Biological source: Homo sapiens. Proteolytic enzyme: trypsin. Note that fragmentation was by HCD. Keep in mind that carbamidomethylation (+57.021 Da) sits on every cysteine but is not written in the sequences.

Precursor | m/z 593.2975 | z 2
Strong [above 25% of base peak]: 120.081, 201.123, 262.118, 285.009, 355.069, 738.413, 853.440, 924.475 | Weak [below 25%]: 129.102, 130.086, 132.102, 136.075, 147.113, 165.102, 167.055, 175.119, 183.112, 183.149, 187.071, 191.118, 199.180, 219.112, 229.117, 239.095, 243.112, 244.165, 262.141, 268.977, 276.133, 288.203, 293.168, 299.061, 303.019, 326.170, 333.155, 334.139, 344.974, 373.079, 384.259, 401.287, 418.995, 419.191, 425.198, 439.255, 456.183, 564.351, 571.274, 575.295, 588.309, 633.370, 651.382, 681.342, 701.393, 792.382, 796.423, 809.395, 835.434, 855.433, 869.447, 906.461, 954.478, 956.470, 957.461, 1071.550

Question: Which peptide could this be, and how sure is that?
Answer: (carb)-AFADSSYLLR
Estimated confidence: near certain
Could also be: -

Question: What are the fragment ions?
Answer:
y1 175.119
y2 288.203
y3 401.287
y4 564.351
y5 651.382
y6 738.413
y7 853.440
y8 924.475
y9 1071.550
b2 262.118
b3 333.155
y3-17 384.259
y5-18 633.370
y7-18 835.434
y8-18 906.461
internal AD 187.071
internal FA-28 191.118
internal FA 219.112
internal FAD 334.139
imm. F 120.081
imm. Y 136.075

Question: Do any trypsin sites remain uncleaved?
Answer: Count: 0.

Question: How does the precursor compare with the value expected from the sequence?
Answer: Calculation gives m/z 593.2986, hence an error of -1.8 ppm.